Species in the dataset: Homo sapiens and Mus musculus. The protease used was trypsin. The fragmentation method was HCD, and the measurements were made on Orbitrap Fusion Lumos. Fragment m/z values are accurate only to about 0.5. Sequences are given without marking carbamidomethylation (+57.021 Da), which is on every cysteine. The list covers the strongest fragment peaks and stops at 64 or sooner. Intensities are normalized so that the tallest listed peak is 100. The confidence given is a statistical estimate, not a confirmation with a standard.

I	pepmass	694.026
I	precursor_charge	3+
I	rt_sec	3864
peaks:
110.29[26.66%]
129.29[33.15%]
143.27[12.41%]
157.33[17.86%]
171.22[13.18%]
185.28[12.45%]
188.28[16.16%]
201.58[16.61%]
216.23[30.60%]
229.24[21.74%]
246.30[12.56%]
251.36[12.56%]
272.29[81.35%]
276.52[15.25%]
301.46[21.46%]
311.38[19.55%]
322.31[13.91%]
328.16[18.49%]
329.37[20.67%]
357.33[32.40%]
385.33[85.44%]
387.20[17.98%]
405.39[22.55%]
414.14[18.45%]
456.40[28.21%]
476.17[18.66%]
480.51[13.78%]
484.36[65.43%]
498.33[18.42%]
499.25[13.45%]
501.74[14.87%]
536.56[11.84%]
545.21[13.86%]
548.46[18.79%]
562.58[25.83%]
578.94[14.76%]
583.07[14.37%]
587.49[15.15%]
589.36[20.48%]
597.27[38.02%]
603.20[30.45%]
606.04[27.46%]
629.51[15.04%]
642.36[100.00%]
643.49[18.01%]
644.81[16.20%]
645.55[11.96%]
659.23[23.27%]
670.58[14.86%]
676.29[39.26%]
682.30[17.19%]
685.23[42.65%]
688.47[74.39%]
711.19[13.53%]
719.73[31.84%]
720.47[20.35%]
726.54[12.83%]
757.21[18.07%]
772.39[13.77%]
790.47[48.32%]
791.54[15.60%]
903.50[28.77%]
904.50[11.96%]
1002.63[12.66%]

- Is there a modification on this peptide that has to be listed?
  None to report.

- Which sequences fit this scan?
    NTIYHLMLHSLDPLGEAR, probability 98%

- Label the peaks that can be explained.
  - H immonium, 110.29
- a2 or y3(2+), 188.28
- b2, 216.23
- y2-NH3, 229.24
- y2, 246.30
- b3, 329.37
- y5, 545.21
- b9(2+), 562.58
- b10(2+), 606.04
- b5, 629.51
- y6, 642.36
- y6 isotope, 643.49
- prec-H2O(3+), 688.47
- b12-H2O(2+), 711.19
- b12(2+), 719.73
- y13(2+), 726.54

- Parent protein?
  Sodium/potassium/calcium exchanger 1 (Slc24a1, Q91WD8, Mus musculus), residues 636 to 653.